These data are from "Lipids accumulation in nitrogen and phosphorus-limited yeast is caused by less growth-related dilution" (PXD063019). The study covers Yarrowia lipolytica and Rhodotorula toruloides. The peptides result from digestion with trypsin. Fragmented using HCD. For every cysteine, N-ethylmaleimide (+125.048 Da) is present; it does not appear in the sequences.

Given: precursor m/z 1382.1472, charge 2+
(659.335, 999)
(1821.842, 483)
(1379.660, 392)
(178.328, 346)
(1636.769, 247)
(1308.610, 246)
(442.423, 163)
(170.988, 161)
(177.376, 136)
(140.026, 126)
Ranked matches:
#1 VDDAAAQASLGGADAAATTSSTTAPTGDAAK | about even, 60%
Measured neutral mass: 2762.280 Da
Labelled peaks: 659.335 y7+, 1821.842 y21+, 1379.660 y15+, 1636.769 y18+